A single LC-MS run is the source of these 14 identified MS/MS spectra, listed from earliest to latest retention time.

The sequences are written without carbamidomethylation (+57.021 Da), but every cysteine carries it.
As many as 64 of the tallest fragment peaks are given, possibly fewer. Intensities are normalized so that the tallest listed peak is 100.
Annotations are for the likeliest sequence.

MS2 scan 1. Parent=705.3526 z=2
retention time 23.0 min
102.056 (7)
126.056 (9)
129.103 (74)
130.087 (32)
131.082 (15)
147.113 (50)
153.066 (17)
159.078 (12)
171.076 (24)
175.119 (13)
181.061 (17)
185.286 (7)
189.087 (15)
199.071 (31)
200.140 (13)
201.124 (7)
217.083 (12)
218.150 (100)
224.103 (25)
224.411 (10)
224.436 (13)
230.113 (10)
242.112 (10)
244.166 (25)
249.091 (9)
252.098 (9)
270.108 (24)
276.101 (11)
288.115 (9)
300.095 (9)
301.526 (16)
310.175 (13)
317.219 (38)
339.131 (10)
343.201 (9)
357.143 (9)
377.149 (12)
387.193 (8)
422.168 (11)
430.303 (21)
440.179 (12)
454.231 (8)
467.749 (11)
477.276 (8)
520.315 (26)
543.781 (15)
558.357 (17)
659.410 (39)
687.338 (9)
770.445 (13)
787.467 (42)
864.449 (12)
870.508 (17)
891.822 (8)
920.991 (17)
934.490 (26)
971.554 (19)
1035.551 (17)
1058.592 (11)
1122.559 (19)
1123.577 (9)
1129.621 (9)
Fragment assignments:
a1: 102.056
y1-H2O: 129.103
y1-NH3: 130.087
int(SA-CO): 131.082
y1: 147.113
int(SA): 159.078
a2: 189.087
b2-H2O: 199.071
y2-H2O: 200.140
y2-NH3: 201.124
b2: 217.083
y2: 218.150
int(QT): 230.113
int(TM(ox)): 249.091
b3-H2O: 270.108
int(M(ox)Q): 276.101
y3: 317.219
int(TQL): 343.201
b4-H2O: 357.143
int(TM(ox)Q): 377.149
y4: 430.303
y5: 558.357
y6: 659.410
y7-NH3: 770.445
y7: 787.467
y8-CH4SO: 870.508
y9-CH4SO: 971.554
y9: 1035.551
y10-CH4SO: 1058.592
y11-CH4SO: 1129.621
Candidate: ESASTM(ox)QTQLVAK (confident)
Backbone bonds with an ion: 9 of 12

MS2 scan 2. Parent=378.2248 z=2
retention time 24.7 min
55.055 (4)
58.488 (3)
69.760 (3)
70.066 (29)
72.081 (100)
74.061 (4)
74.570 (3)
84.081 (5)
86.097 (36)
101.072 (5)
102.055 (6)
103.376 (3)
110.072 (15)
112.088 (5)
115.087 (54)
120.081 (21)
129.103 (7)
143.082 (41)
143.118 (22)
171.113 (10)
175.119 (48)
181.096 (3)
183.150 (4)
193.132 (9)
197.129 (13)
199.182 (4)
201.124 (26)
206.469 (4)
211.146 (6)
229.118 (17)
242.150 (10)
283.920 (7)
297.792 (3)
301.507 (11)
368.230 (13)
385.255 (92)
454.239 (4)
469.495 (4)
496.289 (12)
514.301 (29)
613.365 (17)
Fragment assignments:
Imm-P: 70.066
Imm-V: 72.081
Imm-L/I: 86.097
Imm-E: 102.055
Imm-R-NH3: 112.088
a2: 115.087
b2: 143.082
int(AV-CO): 143.118
int(AV): 171.113
y1: 175.119
int(PL-CO): 183.150
int(VE-CO): 201.124
int(PL): 211.146
int(VE): 229.118
b3: 242.150
y3-NH3: 368.230
y3: 385.255
y4-H2O: 496.289
y4: 514.301
y5: 613.365
Candidate: AAVEPLR (probable)
Backbone bonds with an ion: 4 of 6

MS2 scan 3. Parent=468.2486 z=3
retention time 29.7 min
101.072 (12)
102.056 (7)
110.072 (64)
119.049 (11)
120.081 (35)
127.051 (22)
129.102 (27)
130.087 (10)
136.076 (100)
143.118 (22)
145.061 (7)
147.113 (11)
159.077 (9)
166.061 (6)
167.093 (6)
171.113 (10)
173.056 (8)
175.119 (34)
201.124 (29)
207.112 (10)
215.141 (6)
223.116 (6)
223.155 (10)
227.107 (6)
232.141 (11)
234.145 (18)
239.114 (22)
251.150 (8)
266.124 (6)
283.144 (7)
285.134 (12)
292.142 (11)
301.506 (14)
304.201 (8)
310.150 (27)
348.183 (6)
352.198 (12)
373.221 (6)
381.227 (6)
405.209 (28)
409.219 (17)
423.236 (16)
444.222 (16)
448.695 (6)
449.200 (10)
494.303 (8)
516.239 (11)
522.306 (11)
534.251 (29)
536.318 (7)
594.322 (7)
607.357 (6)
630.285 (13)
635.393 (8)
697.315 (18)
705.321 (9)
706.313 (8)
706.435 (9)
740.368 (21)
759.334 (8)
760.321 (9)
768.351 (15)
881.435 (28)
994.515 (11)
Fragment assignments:
Imm-E: 102.056
Imm-H: 110.072
y1-H2O: 129.102
y1-NH3: 130.087
Imm-Y: 136.076
a2: 143.118
y1: 147.113
b2: 171.113
int(HI-CO): 223.155
y2: 234.145
int(TH): 239.114
int(HI): 251.150
int(ATH-H2O): 292.142
int(ATH): 310.150
y3: 348.183
int(THI): 352.198
a4: 381.227
y4: 405.209
b4: 409.219
int(ATHI): 423.236
y5-H2O: 516.239
b5: 522.306
y5: 534.251
b6: 635.393
y6: 697.315
y7: 768.351
y8: 881.435
y9: 994.515
Candidate: VATHILAYEGNSK (confident)
Backbone bonds with an ion: 10 of 12

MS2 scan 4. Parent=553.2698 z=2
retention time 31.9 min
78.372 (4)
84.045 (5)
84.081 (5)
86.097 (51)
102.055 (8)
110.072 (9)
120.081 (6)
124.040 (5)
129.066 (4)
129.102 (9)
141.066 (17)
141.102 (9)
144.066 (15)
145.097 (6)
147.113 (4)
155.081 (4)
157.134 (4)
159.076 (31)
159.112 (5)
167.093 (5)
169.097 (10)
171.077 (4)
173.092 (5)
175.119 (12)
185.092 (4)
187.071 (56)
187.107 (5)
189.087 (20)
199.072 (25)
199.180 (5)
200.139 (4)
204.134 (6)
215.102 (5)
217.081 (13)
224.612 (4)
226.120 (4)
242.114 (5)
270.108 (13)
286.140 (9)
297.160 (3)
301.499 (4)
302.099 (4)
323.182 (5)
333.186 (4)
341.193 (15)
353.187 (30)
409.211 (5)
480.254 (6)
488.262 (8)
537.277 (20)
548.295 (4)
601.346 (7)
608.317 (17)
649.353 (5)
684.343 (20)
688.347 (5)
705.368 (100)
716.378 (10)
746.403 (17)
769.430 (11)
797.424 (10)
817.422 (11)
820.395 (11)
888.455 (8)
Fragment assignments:
Imm-E-H2O: 84.045
Imm-E: 102.055
Imm-F: 120.081
int(AG): 129.066
int(PA-CO): 141.102
a2: 159.076
int(PA): 169.097
y1: 175.119
b2: 187.071
int(VD-CO): 187.107
int(VD): 215.102
int(PAG): 226.120
b3: 286.140
y3: 333.186
y7++: 353.187
y4: 480.254
y5: 537.277
y6: 608.317
y7-NH3: 688.347
y7: 705.368
y8: 820.395
Candidate: GEVDPAGFASR (confident)
Backbone bonds with an ion: 8 of 10

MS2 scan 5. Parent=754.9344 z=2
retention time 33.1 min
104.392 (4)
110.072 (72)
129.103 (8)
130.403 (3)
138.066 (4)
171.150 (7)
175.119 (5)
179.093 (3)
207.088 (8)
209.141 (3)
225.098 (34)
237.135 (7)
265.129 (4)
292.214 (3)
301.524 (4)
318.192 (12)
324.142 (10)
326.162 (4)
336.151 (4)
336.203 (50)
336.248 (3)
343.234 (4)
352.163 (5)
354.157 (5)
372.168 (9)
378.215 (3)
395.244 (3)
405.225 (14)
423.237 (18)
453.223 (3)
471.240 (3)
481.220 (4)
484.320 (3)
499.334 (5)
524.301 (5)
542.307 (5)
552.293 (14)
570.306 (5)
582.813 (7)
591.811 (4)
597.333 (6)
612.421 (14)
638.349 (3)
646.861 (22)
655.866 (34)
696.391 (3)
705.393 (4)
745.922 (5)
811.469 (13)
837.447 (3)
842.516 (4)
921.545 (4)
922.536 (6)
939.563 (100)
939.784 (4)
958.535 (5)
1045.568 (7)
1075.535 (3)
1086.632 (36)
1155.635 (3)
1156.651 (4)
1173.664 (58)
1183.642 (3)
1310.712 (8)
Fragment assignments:
Imm-H: 110.072
y1-H2O: 129.103
a2: 171.150
int(HS-H2O): 207.088
int(VH-CO): 209.141
int(HS): 225.098
int(VH): 237.135
b3-H2O: 318.192
b3: 336.203
y3: 343.234
int(HSF-H2O): 354.157
int(HSF): 372.168
a4: 395.244
b4-H2O: 405.225
b4: 423.237
y4: 499.334
a5: 542.307
b5-H2O: 552.293
b5: 570.306
int(PTEIR): 597.333
y5: 612.421
y11-H2O++: 646.861
y11++: 655.866
y12-H2O++: 696.391
y12++: 705.393
precursor-H2O++: 745.922
y7: 842.516
y8-H2O: 921.545
y8-NH3: 922.536
y8: 939.563
y9: 1086.632
y10-NH3: 1156.651
y10: 1173.664
y11: 1310.712
Candidate: VVHSFPTEIRPVK (confident)
Backbone bonds with an ion: 9 of 12

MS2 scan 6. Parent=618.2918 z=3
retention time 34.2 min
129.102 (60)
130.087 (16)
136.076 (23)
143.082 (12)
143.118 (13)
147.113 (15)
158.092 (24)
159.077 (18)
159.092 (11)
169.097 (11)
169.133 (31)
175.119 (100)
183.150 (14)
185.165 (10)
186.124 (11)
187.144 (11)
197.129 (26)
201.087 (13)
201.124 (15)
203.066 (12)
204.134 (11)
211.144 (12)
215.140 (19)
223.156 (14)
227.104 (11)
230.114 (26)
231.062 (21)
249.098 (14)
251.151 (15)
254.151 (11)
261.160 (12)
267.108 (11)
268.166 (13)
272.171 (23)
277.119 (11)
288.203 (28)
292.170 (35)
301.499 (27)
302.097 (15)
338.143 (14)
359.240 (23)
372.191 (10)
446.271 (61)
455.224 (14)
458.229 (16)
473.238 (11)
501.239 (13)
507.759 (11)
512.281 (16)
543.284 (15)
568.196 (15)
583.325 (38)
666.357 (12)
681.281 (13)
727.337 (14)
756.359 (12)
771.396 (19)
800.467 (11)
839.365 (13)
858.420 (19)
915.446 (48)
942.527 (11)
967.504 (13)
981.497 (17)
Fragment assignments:
y1-NH3: 158.092
int(SA): 159.077
y1: 175.119
int(AE): 201.087
int(LS): 201.124
a2: 203.066
int(HL-CO): 223.156
b2: 231.062
int(EH-H2O): 249.098
int(HL): 251.151
int(EH): 267.108
y5++: 292.170
b3: 302.097
int(AEH): 338.143
y3: 359.240
y4: 446.271
y9++: 458.229
y10++: 507.759
y11++: 543.284
b5: 568.196
y5: 583.325
b6: 681.281
y7: 771.396
b8: 839.365
y8: 858.420
y9: 915.446
Candidate: DDAEHLSAVGSGMHSLAR (confident)
Backbone bonds with an ion: 13 of 17

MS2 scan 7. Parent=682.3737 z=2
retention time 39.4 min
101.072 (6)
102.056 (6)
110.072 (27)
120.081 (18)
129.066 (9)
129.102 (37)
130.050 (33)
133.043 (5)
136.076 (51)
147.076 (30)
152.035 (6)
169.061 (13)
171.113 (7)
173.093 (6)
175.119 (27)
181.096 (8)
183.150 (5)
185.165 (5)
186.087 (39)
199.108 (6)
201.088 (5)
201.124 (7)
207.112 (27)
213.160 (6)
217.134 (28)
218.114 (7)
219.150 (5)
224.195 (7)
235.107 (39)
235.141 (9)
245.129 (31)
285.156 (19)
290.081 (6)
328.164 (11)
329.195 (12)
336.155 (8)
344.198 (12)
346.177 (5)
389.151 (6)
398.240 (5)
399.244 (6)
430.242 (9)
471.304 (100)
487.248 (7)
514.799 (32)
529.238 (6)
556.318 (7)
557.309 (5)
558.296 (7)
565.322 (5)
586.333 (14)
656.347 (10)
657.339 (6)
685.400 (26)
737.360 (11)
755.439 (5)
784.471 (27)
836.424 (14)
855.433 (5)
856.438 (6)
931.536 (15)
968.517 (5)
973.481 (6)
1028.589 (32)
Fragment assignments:
Imm-F: 120.081
Imm-Y: 136.076
int(TP-CO): 171.113
int(AT): 173.093
y1: 175.119
int(TP-H2O): 181.096
int(TP): 199.108
a2: 207.112
int(PF-CO): 217.134
b2: 235.107
int(PF): 245.129
int(TPF-H2O): 328.164
b3: 336.155
int(PFV): 344.198
int(TPF): 346.177
y4: 471.304
y9++: 514.799
y10-H2O++: 556.318
int(PFVVD): 558.296
y10++: 565.322
y5: 586.333
y6: 685.400
y7: 784.471
y8: 931.536
y9: 1028.589
Candidate: YATPFVVDPAKR (confident)
Backbone bonds with an ion: 8 of 11
Probable second peptide in the scan: DLYHVQSEFAR [z=2] - b4 529.238, y6 737.360, y7 836.424, y8 973.481

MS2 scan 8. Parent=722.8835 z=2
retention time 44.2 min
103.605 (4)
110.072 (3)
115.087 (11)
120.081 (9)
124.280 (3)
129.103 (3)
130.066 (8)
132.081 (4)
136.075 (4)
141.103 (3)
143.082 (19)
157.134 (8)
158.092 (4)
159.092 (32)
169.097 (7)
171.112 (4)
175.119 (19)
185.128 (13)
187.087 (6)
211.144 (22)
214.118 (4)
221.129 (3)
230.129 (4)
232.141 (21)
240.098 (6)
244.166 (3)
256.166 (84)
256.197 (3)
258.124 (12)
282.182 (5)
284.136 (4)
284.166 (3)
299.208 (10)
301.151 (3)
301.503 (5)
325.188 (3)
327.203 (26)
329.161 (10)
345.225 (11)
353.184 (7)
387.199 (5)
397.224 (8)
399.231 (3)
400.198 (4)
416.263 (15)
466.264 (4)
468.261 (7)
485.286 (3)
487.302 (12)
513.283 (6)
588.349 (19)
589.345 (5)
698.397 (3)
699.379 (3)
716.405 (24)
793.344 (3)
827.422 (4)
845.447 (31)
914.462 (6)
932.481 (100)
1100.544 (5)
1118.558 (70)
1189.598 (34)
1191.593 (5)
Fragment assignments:
a2: 115.087
b2: 143.082
int(AL-CO): 157.134
y1-NH3: 158.092
Imm-W: 159.092
int(LG): 171.112
y1: 175.119
int(AL): 185.128
int(AW-CO): 230.129
y2: 232.141
b3: 256.166
int(AW): 258.124
a4: 299.208
int(QTA): 301.151
b4: 327.203
y3: 345.225
y4-NH3: 399.231
y4: 416.263
a5: 485.286
y5: 487.302
b5: 513.283
y6: 588.349
y7-H2O: 698.397
y7-NH3: 699.379
y7: 716.405
y8: 845.447
y9-H2O: 914.462
y9: 932.481
b11: 1100.544
y10: 1118.558
y11: 1189.598
Candidate: AALAWSEQTAALGR (confident)
Backbone bonds with an ion: 12 of 13

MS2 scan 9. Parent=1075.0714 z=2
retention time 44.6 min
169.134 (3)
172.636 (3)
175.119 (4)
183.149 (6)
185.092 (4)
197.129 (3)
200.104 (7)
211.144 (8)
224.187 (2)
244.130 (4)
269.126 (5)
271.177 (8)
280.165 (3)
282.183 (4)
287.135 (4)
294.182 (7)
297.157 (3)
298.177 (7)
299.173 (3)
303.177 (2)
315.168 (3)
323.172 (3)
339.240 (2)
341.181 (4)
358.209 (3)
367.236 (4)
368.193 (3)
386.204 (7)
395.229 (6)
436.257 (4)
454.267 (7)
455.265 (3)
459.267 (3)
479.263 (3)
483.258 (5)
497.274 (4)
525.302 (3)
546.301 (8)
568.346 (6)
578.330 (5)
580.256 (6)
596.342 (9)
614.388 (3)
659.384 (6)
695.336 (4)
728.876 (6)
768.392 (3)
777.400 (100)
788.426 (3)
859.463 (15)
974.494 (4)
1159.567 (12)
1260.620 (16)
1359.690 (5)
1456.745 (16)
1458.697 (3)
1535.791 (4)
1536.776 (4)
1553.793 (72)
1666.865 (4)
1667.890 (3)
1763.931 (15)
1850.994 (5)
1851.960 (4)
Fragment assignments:
int(PV-CO): 169.134
y1: 175.119
int(PL-CO): 183.149
int(SP): 185.092
int(PV): 197.129
b3: 200.104
int(PL): 211.144
int(GVS): 244.130
int(TGQ-H2O): 269.126
a4: 271.177
int(SPL-H2O): 280.165
int(TGQ): 287.135
int(PPV): 294.182
int(SPL): 298.177
b4: 299.173
y2: 303.177
int(AGVS): 315.168
int(GVSP): 341.181
a5: 358.209
b5-H2O: 368.193
b5: 386.204
int(SPLP): 395.229
a6: 455.265
y4: 459.267
b6: 483.258
y5: 546.301
a7: 568.346
b7-H2O: 578.330
b7: 596.342
y6: 659.384
y14++: 728.876
y15-H2O++: 768.392
y15++: 777.400
y7: 788.426
y8: 859.463
y9: 974.494
y11: 1159.567
y12: 1260.620
y13: 1359.690
y14: 1456.745
y15-H2O: 1535.791
y15-NH3: 1536.776
y15: 1553.793
y16: 1666.865
y17: 1763.931
Candidate: AAGVSPLPPVTGQDAEISGVQR (confident)
Backbone bonds with an ion: 17 of 21

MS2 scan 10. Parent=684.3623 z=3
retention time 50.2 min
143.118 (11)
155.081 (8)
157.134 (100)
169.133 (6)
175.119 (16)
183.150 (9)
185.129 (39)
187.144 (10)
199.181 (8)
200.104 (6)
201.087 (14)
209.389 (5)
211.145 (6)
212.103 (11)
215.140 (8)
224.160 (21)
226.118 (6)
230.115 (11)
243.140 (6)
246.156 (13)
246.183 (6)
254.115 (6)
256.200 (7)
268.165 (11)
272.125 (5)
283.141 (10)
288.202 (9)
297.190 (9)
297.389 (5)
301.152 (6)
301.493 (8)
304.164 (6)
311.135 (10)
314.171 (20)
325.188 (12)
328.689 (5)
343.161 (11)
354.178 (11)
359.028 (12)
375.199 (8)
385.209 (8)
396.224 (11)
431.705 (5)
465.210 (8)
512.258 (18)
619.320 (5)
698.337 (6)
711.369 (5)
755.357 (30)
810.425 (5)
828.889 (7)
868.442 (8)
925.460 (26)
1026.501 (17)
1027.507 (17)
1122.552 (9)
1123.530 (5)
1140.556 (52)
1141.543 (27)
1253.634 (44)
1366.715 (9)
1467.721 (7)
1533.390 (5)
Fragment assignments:
a2: 157.134
y1: 175.119
b2: 185.129
int(TI-CO): 187.144
int(AAG): 200.104
int(EA): 201.087
int(GAT-H2O): 212.103
int(TI): 215.140
int(GAT): 230.115
y2: 246.156
int(EAA-H2O): 254.115
int(EAA): 272.125
int(AGAT): 301.152
b3: 314.171
y3: 375.199
b4: 385.209
y4: 512.258
y5: 698.337
y6: 755.357
y7: 868.442
y8: 925.460
y9: 1026.501
y9 13C: 1027.507
y10-H2O: 1122.552
y10-NH3: 1123.530
y10: 1140.556
y11: 1253.634
y12: 1366.715
Candidate: AIEAAGATIINTGIGWHEAR (confident)
Backbone bonds with an ion: 15 of 19

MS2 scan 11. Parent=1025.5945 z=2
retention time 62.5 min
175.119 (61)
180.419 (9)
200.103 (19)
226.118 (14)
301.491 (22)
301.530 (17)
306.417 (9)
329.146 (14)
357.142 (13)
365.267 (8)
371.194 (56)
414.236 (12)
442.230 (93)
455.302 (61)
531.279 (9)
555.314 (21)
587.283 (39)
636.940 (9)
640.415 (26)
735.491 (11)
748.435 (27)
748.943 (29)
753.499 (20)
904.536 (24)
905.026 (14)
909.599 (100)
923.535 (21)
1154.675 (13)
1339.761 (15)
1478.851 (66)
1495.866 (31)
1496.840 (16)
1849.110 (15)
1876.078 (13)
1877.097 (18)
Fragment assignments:
y1: 175.119
int(QA): 200.103
int(PQ): 226.118
int(EQA): 329.146
b3: 371.194
a4: 414.236
b4: 442.230
y4-NH3: 455.302
b5: 555.314
int(PQVFD): 587.283
y6: 640.415
y13++: 748.435
y13++ 13C: 748.943
y16++: 904.536
y8: 909.599
y10-NH3: 1154.675
y13-NH3: 1478.851
y13: 1495.866
b17: 1876.078
b17 13C: 1877.097
Candidate: IEQAIPQVFDLRPAAIIR (probable)
Backbone bonds with an ion: 7 of 17

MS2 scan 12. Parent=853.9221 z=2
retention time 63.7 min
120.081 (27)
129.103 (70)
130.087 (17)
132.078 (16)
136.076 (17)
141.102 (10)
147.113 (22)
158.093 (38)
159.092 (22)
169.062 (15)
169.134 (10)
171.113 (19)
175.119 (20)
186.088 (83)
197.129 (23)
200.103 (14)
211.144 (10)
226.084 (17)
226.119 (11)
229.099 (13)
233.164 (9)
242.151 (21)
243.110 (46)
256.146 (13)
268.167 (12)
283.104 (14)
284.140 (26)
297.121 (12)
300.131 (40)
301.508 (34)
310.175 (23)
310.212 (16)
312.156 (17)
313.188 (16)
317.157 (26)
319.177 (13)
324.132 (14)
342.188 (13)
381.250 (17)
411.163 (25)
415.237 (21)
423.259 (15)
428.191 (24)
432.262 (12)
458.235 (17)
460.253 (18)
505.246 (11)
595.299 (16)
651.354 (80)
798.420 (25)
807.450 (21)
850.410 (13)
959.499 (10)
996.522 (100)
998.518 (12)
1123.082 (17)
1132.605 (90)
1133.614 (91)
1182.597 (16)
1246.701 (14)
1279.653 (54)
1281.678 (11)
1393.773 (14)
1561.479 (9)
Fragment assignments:
Imm-F: 120.081
y1-H2O: 129.103
y1-NH3: 130.087
Imm-Y: 136.076
y1: 147.113
a2: 158.093
Imm-W: 159.092
b2-NH3: 169.062
b2: 186.088
int(QP): 226.119
int(PM): 229.099
int(NQ): 243.110
int(PW-CO): 256.146
b3-NH3: 283.104
int(PW): 284.140
b3: 300.131
y2: 310.175
b4-NH3: 411.163
y3: 423.259
b4: 428.191
int(PMLY): 505.246
y5: 651.354
y6: 798.420
y8: 996.522
y9: 1182.597
y10: 1279.653
Candidate: NANQPWPTFPMLYK (confident)
Backbone bonds with an ion: 10 of 13

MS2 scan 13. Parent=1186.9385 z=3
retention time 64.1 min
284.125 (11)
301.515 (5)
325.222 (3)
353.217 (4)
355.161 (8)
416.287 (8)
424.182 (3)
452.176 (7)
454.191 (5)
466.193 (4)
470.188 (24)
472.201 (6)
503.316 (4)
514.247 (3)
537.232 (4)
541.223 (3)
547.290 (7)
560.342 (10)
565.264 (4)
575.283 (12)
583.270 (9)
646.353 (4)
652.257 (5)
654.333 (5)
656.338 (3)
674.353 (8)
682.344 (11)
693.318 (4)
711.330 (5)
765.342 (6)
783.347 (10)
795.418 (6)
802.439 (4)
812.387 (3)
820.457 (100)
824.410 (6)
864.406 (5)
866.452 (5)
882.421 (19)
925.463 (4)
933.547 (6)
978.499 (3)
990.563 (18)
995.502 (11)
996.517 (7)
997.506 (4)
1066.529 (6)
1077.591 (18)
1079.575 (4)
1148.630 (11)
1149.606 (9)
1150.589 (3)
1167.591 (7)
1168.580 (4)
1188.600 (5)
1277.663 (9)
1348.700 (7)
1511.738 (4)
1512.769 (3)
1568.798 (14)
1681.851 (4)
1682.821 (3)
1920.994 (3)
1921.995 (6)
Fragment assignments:
int(PAD): 284.125
int(PAAI): 353.217
int(APAD): 355.161
y4: 416.287
b5-H2O: 466.193
int(PADAD): 470.188
int(PESGT): 472.201
y5: 503.316
b6-H2O: 537.232
y6: 560.342
int(PYGSGL): 575.283
int(PADADL): 583.270
b7-H2O: 652.257
b8-H2O: 765.342
b8: 783.347
y8-H2O: 802.439
y8: 820.457
b9-H2O: 864.406
b9: 882.421
y9: 933.547
y10: 990.563
b10: 995.502
b11: 1066.529
y11: 1077.591
y12: 1148.630
b12: 1167.591
y13: 1277.663
y14: 1348.700
y16: 1568.798
y17: 1681.851
y20: 1920.994
y20 13C: 1921.995
Candidate: EAPADADLVIATPESGTPAAIGYAEASGIPYGSGLVK (confident)
Backbone bonds with an ion: 18 of 36

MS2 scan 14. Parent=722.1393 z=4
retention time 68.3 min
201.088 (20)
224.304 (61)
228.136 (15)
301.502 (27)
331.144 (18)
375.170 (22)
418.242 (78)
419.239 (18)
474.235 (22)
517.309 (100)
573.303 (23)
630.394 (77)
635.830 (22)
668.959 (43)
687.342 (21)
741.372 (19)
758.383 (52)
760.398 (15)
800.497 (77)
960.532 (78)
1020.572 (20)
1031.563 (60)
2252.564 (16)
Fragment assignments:
int(AE): 201.088
b3: 228.136
int(CGL): 331.144
b4: 375.170
y4: 418.242
b5: 474.235
y5: 517.309
b6: 573.303
y6: 630.394
b7: 687.342
b8-NH3: 741.372
b8: 758.383
y8: 800.497
y9: 960.532
y10: 1031.563
Candidate: AGVM(ox)VVNAPTSNIVTAAELACGLLVATAR (probable)
Backbone bonds with an ion: 12 of 28

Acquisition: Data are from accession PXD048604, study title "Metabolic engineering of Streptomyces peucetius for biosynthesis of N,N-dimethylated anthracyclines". organism=Streptomyces peucetius subsp. caesius. Digestion: trypsin. Which instrument and fragmentation? Q Exactive HF and HCD.